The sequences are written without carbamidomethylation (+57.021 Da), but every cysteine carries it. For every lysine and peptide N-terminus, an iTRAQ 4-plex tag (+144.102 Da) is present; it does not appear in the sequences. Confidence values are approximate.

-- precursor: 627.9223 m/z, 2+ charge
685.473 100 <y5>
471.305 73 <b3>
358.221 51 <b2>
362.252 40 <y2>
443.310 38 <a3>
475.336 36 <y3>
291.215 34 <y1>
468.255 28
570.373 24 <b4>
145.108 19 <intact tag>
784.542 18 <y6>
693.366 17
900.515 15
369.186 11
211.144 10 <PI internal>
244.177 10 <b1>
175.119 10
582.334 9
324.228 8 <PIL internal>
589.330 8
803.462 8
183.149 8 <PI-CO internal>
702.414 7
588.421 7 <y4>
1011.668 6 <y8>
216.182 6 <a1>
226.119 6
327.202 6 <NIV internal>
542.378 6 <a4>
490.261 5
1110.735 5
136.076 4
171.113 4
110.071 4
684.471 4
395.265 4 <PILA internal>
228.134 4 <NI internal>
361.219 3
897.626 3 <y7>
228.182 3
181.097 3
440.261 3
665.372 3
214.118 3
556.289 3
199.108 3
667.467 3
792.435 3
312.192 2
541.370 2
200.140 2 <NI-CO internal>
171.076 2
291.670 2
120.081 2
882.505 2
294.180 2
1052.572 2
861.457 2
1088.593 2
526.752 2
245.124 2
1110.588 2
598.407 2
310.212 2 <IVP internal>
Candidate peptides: {"VNIVPILAK": 0.85, "VNIVPLIAK": 0.15}
Mass alone cannot separate the I and L versions.
Mods: only the fixed ones
Calculated mass: 1253.8315 Da
Precursor mass error: -1.1 ppm
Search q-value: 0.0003
Precursor neutral mass: 1253.830 Da
Order not fixed by the main ion series: none

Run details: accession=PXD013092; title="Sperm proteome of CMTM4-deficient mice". Source species: Mus musculus. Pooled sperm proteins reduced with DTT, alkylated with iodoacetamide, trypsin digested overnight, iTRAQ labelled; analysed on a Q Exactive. Conditions of this sample: material: sperm; itraq mix: Cmtm4 knockout and wild type. Digested with trypsin. The data come from Q Exactive.